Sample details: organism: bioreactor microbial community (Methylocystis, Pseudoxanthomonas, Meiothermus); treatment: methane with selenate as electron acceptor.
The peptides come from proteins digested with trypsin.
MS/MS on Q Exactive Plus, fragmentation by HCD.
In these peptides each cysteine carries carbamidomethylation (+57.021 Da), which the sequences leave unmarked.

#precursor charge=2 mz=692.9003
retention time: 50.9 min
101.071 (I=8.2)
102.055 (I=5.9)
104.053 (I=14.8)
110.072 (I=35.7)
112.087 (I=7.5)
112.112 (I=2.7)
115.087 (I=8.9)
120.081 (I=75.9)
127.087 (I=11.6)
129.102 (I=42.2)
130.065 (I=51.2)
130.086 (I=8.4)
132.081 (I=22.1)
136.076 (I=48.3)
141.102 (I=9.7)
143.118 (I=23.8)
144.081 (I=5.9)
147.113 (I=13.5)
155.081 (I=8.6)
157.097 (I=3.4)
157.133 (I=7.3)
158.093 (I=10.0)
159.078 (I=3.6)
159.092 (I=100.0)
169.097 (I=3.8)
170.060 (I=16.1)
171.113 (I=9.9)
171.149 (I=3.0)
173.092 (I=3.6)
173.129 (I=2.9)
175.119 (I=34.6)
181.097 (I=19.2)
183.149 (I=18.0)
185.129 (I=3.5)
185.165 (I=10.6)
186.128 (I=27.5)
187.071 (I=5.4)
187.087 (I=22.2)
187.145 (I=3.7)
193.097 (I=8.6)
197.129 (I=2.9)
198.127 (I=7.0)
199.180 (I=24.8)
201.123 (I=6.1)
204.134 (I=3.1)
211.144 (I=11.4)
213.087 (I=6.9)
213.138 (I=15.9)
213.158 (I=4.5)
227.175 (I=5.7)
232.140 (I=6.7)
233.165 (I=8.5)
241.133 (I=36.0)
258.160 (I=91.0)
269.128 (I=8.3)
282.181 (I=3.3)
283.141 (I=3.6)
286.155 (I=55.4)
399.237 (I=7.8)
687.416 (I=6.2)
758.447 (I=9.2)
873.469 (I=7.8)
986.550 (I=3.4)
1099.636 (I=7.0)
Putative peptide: WVLIDASGLVVGR - 0.99
Mods: none
Calculated mass: 1383.7874 Da
Matched intensity: 33%
Bond coverage: 7 of 12
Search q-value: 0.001
Protein match: Large ribosomal subunit protein uL13 (rplM, A0A9W6LRZ3)
Observed mass: 1383.786 Da
Residues whose order the peaks leave open: W1-V2, S7-V11
Annotation: 112.09 -> imm. R-NH3 | 158.09 -> y_1-NH3 | 159.09 -> imm. W | 175.12 -> y_1 | 232.14 -> y_2 | 258.16 -> a_2 | 286.16 -> b_2 | 399.24 -> b_3 | 687.42 -> y_7 | 758.45 -> y_8 | 873.47 -> y_9 | 986.55 -> y_10 | 1099.64 -> y_11